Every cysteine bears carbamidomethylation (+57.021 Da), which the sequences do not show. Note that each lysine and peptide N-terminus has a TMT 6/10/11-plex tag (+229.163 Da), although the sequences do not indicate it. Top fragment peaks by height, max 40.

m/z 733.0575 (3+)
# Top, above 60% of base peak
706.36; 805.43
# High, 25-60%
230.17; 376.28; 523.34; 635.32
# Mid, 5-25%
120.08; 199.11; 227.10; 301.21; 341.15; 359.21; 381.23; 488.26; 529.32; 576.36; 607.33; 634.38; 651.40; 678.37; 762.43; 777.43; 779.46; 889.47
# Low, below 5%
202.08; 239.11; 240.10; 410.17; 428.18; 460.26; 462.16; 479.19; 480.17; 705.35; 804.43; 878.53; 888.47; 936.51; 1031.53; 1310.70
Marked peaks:
m/z 376.28: y1 +K
m/z 523.34: y2 +F
m/z 651.40: y3 +Q
m/z 779.46: y4 +Q
m/z 878.53: y5 +V
m/z 359.21: b1 +E
m/z 488.26: b2 +E
m/z 635.32: b3 +F
m/z 706.36: b4 +A
m/z 805.43: b5 +V
m/z 1031.53: b7 +PE
m/z 634.38: y3-17
m/z 762.43: y4-17
m/z 460.26: a2
m/z 607.33: a3
m/z 678.37: a4
m/z 777.43: a5
m/z 199.11: internal PE-28
m/z 202.08: internal NS
m/z 227.10: internal PE
m/z 341.15: internal PEN
m/z 428.18: internal PENS
m/z 120.08: immonium F
m/z 230.17: cleaved tag
Likeliest peptide: EEFAVPENSSVQQFK
Certainty: 99%
Modifications: only the fixed ones
Chemical formula: C93[13C]8H155N21[15N]2O31
Monoisotopic mass: 2196.1468 Da
Error: +1.7 ppm
Intensity explained: 87%
Bond coverage: 11 of 14
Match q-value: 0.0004

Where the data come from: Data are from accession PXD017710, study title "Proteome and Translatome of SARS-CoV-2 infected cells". In terms of species, the sample is from Homo sapiens. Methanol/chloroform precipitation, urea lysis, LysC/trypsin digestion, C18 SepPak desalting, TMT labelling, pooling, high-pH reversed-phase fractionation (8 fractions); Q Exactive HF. Sample conditions: run type: fraction series; material: cells; fraction: 3. The digesting enzyme was trypsin. MS instrument: Q Exactive HF | fragmentation: HCD.